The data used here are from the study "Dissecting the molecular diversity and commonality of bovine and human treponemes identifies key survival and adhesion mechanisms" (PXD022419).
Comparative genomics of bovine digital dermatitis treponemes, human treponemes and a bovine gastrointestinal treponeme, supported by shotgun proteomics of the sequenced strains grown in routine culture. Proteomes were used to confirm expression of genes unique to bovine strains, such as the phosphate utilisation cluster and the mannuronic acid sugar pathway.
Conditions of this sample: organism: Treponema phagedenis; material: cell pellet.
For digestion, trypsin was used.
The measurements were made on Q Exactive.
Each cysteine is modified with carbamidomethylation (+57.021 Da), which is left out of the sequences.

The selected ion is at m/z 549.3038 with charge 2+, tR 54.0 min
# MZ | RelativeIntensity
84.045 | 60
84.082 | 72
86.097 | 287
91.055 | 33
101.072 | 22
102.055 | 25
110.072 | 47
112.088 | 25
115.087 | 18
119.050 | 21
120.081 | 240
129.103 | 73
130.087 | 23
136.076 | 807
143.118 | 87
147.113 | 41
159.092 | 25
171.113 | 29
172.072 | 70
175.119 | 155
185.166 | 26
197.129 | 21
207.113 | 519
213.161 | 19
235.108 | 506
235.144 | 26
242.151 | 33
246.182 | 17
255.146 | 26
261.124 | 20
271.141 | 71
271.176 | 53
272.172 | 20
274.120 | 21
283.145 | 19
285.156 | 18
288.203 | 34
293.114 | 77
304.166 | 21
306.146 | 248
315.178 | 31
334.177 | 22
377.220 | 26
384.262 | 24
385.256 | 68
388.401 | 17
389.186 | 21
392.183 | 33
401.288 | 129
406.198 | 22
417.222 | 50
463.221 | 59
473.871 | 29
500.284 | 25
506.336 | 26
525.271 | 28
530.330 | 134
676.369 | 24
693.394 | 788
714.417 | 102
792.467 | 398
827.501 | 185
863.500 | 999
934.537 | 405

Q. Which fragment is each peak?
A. y1 +R 175.119, y2 +L 288.203, y3 +I 401.288, y4 +E 530.330, y5 +Y 693.394, y6 +V 792.467, y7 +A 863.500, y8 +A 934.537, b2 +YA 235.108, b3 +A 306.146, y2-NH3 271.176, y3-NH3 384.262, y5-NH3 676.369, a2 207.113, internal AV-CO 143.118, internal AV 171.113, internal AAV 242.151, internal YE 293.114, internal AVY 334.177, internal VYE 392.183, internal YEI 406.198, internal AVYE 463.221, immonium E-H2O 84.045, immonium L/I 86.097, immonium E 102.055, immonium R-NH3 112.088, immonium Y 136.076

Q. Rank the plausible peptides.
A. YAAVYEILR
Probability correct: 0.99

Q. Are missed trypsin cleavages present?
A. Missed sites: 0.